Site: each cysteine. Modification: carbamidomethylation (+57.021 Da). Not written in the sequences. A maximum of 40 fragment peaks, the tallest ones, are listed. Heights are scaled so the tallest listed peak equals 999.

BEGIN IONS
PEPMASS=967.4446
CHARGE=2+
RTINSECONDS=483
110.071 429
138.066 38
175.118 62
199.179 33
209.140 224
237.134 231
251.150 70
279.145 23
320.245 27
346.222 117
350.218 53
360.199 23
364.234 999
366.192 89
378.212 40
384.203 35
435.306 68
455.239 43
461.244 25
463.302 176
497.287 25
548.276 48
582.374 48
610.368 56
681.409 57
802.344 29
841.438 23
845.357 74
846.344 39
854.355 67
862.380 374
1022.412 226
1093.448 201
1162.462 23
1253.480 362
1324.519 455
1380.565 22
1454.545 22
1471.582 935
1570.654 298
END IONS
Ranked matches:
- LLHVFACACPGCSTGGAR | 99%
Modified residues: only the fixed ones
Explained intensity: 95%
Bond coverage: 12 of 17
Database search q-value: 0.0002
Precursor neutral mass: 1932.875 Da
Stretches of unproven order: P10-C12, G15-A17
Assignments:
110.071,imm. H
175.118,y1
199.179,a2
209.140,internal-HV-CO
237.134,internal-HV
251.150,internal-LH
346.222,b3-H2O
350.218,internal-LHV
360.199,y4
364.234,b3
384.203,internal-HVF
435.306,a4
455.239,internal-HVFA
461.244,y5
463.302,b4
497.287,internal-LHVF
548.276,y6
582.374,a5
610.368,b5
681.409,b6
841.438,b7
845.357,y9-NH3
854.355,y16++
862.380,y9
1022.412,y10
1093.448,y11
1253.480,y12
1324.519,y13
1454.545,y14-NH3
1471.582,y14
1570.654,y15

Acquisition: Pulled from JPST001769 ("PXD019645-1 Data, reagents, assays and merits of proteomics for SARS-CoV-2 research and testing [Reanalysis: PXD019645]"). The proteins underwent trypsin digestion. Run on Orbitrap Fusion Lumos.